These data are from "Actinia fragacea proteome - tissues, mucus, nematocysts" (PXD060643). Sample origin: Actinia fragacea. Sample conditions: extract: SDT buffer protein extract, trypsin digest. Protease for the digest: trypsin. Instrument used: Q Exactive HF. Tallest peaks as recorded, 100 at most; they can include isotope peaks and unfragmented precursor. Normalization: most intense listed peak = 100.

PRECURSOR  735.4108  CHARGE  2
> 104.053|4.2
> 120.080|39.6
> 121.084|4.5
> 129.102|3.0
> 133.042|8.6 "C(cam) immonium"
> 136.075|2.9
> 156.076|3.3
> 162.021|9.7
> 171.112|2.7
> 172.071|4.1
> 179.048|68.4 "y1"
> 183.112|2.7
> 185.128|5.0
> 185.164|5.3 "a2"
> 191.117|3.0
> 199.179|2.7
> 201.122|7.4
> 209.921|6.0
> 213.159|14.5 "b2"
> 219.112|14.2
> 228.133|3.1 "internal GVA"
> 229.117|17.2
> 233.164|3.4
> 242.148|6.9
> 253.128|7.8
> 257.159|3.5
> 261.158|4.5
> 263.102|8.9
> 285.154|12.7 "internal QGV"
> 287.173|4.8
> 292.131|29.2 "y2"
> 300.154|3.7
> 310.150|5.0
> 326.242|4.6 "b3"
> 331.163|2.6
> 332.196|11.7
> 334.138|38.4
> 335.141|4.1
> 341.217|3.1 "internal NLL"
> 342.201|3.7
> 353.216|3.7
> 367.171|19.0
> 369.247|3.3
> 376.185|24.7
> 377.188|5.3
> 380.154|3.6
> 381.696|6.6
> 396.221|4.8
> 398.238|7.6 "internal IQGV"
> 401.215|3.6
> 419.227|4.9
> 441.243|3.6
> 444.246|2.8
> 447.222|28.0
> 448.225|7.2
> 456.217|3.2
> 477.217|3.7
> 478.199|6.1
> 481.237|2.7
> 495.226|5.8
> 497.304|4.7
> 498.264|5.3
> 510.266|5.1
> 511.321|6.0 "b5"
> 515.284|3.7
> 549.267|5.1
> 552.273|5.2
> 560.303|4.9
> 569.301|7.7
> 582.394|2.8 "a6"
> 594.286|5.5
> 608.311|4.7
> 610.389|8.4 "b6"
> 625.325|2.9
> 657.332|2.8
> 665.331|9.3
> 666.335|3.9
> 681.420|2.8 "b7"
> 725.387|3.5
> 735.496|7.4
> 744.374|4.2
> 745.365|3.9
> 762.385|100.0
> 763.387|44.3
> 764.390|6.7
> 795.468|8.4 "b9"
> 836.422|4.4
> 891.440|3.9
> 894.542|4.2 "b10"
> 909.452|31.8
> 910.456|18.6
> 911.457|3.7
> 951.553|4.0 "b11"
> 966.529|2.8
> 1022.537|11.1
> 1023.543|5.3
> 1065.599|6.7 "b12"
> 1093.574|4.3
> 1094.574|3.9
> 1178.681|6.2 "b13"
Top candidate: VLIQGVAGGVGNLLC(cam) (very strong, 99%)
Mods: carbamidomethylation on C15; Chemical formula: C64H112N18O19S; Monoisotopic mass: 1468.8072 Da; Intensity explained: 22%; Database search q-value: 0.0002; Protein match: Uncharacterized protein LOC116307088 (LOC116307088, A0A6P8J0U0); Protein positions: 174-188; Measured neutral mass: 1468.807 Da; Specificity: one end was not made by the enzyme; Order not shown by the fragments: V1-L2, Q4-G5